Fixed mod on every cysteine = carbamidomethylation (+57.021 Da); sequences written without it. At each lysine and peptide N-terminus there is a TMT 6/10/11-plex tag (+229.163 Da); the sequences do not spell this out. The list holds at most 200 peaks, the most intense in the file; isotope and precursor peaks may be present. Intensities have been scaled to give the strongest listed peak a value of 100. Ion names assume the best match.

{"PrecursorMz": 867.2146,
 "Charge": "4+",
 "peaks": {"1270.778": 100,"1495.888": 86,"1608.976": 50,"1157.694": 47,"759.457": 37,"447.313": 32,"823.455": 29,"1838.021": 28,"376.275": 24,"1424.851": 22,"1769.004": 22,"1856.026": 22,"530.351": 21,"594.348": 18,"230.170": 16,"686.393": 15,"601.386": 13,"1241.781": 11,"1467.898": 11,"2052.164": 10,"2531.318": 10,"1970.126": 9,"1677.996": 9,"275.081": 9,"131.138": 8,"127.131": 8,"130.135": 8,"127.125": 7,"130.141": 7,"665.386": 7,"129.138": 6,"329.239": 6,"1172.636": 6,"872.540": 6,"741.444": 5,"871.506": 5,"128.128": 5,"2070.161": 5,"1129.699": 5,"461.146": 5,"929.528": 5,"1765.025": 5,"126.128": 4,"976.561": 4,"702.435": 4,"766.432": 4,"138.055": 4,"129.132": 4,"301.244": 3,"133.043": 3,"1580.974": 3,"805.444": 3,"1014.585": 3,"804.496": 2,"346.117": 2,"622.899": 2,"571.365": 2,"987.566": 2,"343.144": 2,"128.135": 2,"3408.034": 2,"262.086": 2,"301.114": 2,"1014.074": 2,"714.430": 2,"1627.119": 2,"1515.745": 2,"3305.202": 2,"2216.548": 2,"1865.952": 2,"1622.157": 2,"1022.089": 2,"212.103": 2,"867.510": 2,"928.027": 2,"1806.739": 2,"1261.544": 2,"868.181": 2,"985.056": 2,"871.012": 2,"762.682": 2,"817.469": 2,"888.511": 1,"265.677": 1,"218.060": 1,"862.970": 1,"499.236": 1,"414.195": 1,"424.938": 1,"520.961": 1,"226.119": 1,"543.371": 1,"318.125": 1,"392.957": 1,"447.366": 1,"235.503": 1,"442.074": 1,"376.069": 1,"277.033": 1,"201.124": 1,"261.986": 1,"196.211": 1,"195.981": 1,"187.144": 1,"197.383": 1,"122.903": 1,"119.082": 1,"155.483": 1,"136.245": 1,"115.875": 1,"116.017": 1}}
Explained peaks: 1270.778 (b(7)) | 1495.888 (b(10)) | 1608.976 (b(11)) | 1157.694 (b(6)) | 759.457 (y(6)-CH4SO) | 447.313 (y(2)) | 823.455 (y(6)) | 1838.021 (b(13)-H2O) | 376.275 (y(1)) | 1424.851 (b(9)) | 1769.004 (b(12)) | 1856.026 (b(13)) | 530.351 (y(3)-CH4SO) | 594.348 (y(3)) | 230.170 (intact tag) | 686.393 (b(4)) | 601.386 (y(4)-CH4SO) | 1467.898 (a(10)) | 2052.164 (b(15)-H2O) | 275.081 (int CGG) | 131.138 (reporter) | 127.131 (reporter) | 130.135 (reporter) | 127.125 (reporter) | 130.141 (reporter) | 665.386 (y(4)) | 129.138 (reporter) | 329.239 (b(1)) | 872.540 (y(7)-CH4SO) | 128.128 (reporter) | 2070.161 (b(15)) | 1129.699 (a(6)) | 126.128 (reporter) | 702.435 (y(5)-CH4SO) | 766.432 (y(5)) | 129.132 (reporter) | 301.244 (a(1)) | 133.043 (C(cam) immonium) | 1580.974 (a(11)) | 805.444 (y(6)-H2O) | 346.117 (int CGGA) | 571.365 (b(3)) | 987.566 (y(8)-CH4SO) | 128.135 (reporter) | 262.086 (int TC) | 301.114 (int GGAD) | 985.056 (b(14)++) | 218.060 (int CG) | 499.236 (int PGAIC) | 226.119 (int PGA) | 543.371 (a(3)) | 201.124 (int SL)
Peptide: VLEDNKLPGAICSLTCGGADIGTAM(+15.99)AK, probability 99%
Chemical formula: C139[13C]12H256N35[15N]3O47S3; Precursor mass error: +0.2 ppm; Explained intensity: 84%; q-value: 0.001; Residues the ladder does not order: L2-E3, N5-K6, P8-G9, C16-I21

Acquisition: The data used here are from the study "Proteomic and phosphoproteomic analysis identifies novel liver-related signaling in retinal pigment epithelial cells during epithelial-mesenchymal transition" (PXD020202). Sample from Homo sapiens. Peptides were generated by digestion with trypsin. Instrument = Q Exactive. Note that fragments of known charge are reported as if singly charged.